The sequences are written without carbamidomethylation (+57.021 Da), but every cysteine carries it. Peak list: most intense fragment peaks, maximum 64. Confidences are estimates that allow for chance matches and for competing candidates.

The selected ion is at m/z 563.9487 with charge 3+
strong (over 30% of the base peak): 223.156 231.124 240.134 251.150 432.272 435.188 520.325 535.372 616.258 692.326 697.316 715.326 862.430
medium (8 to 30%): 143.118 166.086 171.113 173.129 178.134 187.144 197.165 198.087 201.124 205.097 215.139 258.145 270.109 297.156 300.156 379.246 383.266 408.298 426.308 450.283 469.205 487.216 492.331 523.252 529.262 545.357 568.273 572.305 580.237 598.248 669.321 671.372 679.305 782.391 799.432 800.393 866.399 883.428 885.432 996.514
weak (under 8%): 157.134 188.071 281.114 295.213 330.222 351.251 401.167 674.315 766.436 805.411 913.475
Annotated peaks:
- y4, 435.19
- y8, 862.43
- b7, 715.33
- y6, 692.33
- b6, 616.26
- b7-H2O, 697.32
- b5-H2O, 469.21
- b6-H2O, 598.25
- int(PGD), 270.11
- int(GIE), 300.16
- y1, 166.09
- b9, 885.43
- b5, 487.22
- b3-H2O, 297.16
- int(VIGI), 383.27
- y2, 281.11
- y6-H2O, 674.32
- y7, 805.41
- int(GDEV), 401.17
Ranked matches:
#1 EGKGDEVIGIEKPGDF 0.98
Mods: none
Formula: C74H116N18O27
Calculated monoisotopic mass: 1688.8257 Da
Share of listed intensity explained: 34%
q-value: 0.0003
From protein: DNaJ domain (Prokaryotic heat shock protein) (dnj-12, O45502)
Location: 226-241
Species: Caenorhabditis elegans

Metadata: Sample: Caenorhabditis elegans. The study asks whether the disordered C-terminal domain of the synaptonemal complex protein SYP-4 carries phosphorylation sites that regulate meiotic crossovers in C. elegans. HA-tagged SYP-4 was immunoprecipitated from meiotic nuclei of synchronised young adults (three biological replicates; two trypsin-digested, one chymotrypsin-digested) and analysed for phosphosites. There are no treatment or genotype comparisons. The sample: strain: syp-4::ha(ie29); gfp::cosa-1(meIs8); genotype: HA-tagged SYP-4, GFP-tagged COSA-1; material: meiotic nuclei from germline; time: young adult (48 hours after L1); medium: peptone-enriched nematode growth medium with E. coli OP50; treatment: bait: anti-HA antibody (SYP-4::HA); extract: anti-HA immunoprecipitation, in-gel digestion. Cleaved with chymotrypsin.